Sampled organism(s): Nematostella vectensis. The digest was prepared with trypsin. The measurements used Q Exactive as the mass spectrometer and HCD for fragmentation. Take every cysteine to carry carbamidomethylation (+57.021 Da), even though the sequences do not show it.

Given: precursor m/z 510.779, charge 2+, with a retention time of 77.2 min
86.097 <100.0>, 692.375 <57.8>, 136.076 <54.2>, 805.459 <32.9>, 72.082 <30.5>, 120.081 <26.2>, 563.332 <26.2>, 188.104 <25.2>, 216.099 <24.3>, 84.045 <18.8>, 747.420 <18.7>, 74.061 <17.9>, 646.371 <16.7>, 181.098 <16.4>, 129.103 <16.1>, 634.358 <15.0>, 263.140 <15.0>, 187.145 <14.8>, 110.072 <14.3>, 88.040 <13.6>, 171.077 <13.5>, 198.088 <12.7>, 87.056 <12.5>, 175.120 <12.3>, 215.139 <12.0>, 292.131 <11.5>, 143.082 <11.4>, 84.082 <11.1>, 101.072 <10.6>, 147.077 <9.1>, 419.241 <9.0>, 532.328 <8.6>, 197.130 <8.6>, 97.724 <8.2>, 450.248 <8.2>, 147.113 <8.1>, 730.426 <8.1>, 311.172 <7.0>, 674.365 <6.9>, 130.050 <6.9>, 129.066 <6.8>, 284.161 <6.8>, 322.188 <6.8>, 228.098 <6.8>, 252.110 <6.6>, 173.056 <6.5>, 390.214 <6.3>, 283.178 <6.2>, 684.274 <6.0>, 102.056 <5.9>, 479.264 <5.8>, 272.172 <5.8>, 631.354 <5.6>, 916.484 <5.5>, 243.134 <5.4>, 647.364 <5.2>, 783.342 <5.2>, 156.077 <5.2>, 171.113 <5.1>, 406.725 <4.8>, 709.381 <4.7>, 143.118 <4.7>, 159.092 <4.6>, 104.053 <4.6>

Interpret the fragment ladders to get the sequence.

Precursor neutral mass is 1019.543 Da (m/z 510.779, charge state 2+).

Reading the y ions from the C-terminus, with water plus a proton (19.018) as the start:
y1 175.120: +156.102 = R
y2 322.188: +147.068 = F
y3 450.248: +128.060 = Q
y4 563.332: +113.084 = L/I
y5 692.375: +129.043 = E
y6 805.459: +113.084 = L/I
From the final y ion to the whole peptide (MH+): 215.09 = a gap consistent with N + T, or Q + S

Putting the steps together: [215.09]LELQFR. This is not a full sequence. L = Leu or Ile.

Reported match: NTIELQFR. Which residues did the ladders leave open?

215.09: NT, 215.091 by calculation
Its calculated mass is 1019.540 Da, and the precursor gives 1019.543.

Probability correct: 99%
Assignments:
immonium T 74.061
immonium E-H2O 84.045
immonium L/I 86.097
a1 87.056
immonium Q 101.072
immonium E 102.056
immonium F 120.081
y1 175.120
internal-TI-CO 187.145
a2 188.104
internal-TI-H2O 197.130
b2-H2O 198.088
internal-TI 215.139
b2 216.099
internal-IE 243.134
b3-H2O 311.172
y2 322.188
y3 450.248
y4 563.332
y5-H2O 674.365
y5 692.375
y6 805.459